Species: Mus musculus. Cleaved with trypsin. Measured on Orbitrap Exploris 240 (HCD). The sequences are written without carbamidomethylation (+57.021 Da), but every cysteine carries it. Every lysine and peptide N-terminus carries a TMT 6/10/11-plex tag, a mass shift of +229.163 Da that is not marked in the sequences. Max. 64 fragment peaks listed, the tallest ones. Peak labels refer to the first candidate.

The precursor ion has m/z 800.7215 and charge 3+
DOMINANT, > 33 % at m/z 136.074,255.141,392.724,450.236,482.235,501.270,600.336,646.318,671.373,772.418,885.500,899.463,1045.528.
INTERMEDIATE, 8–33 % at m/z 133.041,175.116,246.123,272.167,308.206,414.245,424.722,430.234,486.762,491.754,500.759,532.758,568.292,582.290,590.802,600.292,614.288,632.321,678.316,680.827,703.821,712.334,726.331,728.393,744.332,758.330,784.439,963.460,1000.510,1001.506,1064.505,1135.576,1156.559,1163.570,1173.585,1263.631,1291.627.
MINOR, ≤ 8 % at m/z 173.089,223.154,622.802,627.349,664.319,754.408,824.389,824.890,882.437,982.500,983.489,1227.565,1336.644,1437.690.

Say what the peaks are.
y1 +R at 175.116, y2 +P at 272.167, y4 +GT at 430.234, y5 +A at 501.270, y6 +V at 600.336, y7 +A at 671.373, y8 +T at 772.418, y9 +L at 885.500, y10 +C at 1045.528, y11 +Q at 1173.585, y12 +Y at 1336.644, y13 +T at 1437.690, b5 2+ at 424.722, b6 +D at 963.460, b6 2+ at 482.235, b7 +T at 1064.505, b7 2+ at 532.758, b8 +Y at 1227.565, b8 2+ at 614.288, b9 2+ +Q at 678.316, b10 2+ +C at 758.330, y2-NH3 at 255.141, y8-H2O at 754.408, y11-NH3 at 1156.559, b5-CH4SO at 784.439, b6-CH4SO at 899.463, b7-CH4SO at 1000.510, b8-CH4SO at 1163.570, b9-CH4SO at 1291.627, internal TA at 173.089, Imm-C(cam) at 133.041, Imm-Y at 136.074, b7-CH4SO isotope at 1001.506

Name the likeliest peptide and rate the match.
RSM[Oxidation]IDDTYQCLTAVAGTPR - 0.99

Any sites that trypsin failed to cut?
Yes; the enzyme missed 1, after R1.

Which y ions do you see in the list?
y1, y2, y4, y5, y6, y7, y8, y9, y10, y11, y12 and y13.

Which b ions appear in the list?
b5, b6, b7, b8, b9 and b10.